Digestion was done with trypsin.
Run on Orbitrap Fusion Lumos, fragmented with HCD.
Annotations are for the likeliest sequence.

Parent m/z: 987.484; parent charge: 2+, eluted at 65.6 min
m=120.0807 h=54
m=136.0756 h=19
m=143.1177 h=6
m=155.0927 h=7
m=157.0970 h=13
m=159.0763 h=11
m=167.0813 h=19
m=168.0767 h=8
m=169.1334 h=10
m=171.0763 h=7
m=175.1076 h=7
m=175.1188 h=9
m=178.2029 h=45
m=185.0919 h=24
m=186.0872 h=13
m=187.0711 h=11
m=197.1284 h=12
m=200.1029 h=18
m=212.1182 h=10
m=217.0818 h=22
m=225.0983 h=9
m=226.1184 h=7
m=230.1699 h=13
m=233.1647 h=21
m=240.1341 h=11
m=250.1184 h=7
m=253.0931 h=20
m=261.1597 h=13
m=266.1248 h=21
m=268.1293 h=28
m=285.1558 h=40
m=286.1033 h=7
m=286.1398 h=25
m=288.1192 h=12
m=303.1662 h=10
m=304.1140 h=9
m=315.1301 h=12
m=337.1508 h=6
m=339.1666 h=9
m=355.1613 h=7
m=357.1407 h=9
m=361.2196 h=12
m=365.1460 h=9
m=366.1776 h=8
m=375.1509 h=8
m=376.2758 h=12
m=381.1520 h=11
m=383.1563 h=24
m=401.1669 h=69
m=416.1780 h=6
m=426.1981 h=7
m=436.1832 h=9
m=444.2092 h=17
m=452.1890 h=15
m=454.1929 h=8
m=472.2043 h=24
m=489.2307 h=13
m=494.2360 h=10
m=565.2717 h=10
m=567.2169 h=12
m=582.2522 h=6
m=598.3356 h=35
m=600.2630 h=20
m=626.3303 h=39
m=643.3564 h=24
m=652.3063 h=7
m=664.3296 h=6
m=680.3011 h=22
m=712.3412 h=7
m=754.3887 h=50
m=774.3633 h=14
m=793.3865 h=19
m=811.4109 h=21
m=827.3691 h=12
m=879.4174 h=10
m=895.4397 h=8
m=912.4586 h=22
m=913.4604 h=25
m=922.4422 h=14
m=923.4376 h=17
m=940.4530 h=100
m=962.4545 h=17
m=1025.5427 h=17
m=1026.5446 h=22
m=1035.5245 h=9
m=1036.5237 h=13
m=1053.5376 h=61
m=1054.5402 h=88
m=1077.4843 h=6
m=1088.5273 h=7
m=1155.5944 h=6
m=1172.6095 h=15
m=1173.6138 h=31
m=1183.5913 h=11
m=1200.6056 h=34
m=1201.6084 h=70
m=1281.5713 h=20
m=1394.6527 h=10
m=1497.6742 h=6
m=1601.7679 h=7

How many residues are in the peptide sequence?
18 residues in total.

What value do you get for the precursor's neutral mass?
1972.953 Da, found by subtracting 1.00728 from the m/z and multiplying the difference by 2.

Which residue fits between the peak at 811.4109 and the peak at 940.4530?
The residue mass of glutamate (E) is 129.0426, which matches the gap of 129.0421.

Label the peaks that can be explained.
y2 +GV 175.1076; y3 +Q 303.1662; y5 +DA 489.2307; y8 +PST 774.3633; b2 +FL 261.1597; b5 +LDH 626.3303; b6 +Q 754.3887; b7 +G 811.4109; b8 +E 940.4530; b9 +L 1053.5376; b10 +F 1200.6056; y2-H2O 157.0970; y3-H2O 285.1558; y3-NH3 286.1398; y5-NH3 472.2043; b8-H2O 922.4422; b9-H2O 1035.5245; a2 233.1647; a5 598.3356; a8 912.4586; a9 1025.5427; a10 1172.6095; int(STD-H2O) 286.1033; int(TDA) 288.1192; int(STD) 304.1140; int(QGE) 315.1301; int(LDH) 366.1776; int(STDA) 375.1509; int(DHQ) 381.1520; int(PSTD) 401.1669; int(TDAQ) 416.1780; int(HQGE) 452.1890; int(LDHQ) 494.2360; int(PSTDAQ) 600.2630; immonium F 120.0807; a8 isotope 913.4604; b8-H2O isotope 923.4376

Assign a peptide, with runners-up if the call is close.
1. FLLDHQGELFPSTDAQGV	0.99

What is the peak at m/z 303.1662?
Peak at m/z 303.1662, assigned y3: the last 3 residues (QGV), charge 1+.